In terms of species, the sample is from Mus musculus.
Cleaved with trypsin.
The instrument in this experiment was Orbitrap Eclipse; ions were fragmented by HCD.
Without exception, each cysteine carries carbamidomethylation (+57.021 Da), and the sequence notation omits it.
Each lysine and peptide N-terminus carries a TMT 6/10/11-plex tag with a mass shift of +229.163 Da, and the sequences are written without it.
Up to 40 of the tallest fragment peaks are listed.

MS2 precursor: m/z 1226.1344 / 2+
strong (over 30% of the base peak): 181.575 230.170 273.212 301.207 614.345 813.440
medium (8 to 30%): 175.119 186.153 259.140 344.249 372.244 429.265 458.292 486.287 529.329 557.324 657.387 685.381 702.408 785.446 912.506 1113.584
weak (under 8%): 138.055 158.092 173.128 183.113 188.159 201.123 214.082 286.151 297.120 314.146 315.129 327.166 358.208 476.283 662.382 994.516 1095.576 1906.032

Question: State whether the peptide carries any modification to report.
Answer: No.

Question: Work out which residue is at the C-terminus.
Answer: The residue is arginine (R).

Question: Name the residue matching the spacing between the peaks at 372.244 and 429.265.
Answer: With a residue mass of 57.021, glycine (G) matches the gap of 57.021.

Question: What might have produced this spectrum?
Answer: AAGGAGAQVGGSISSGSSASSVTVTR
Confidence in the match: confident, 99%
Also possible: -

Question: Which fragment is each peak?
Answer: 175.119 -> y1, 476.283 -> y4, 662.382 -> y6, 994.516 -> y10, 301.207 -> b1, 372.244 -> b2, 429.265 -> b3, 486.287 -> b4, 557.324 -> b5, 614.345 -> b6, 685.381 -> b7, 813.440 -> b8, 912.506 -> b9, 1113.584 -> b12, 158.092 -> y1-NH3, 259.140 -> y2-NH3, 358.208 -> y3-NH3, 1095.576 -> b12-H2O, 273.212 -> a1, 344.249 -> a2, 458.292 -> a4, 529.329 -> a5, 657.387 -> a7, 785.446 -> a8, 173.128 -> internal-SI-CO, 183.113 -> internal-SI-H2O, 201.123 -> internal-SI, 230.170 -> intact tag

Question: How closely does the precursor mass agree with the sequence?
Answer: That is an error of -0.9 ppm, since the calculated m/z is 1226.1355.

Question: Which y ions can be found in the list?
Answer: y1, y4, y6 and y10.

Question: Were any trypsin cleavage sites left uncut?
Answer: Zero.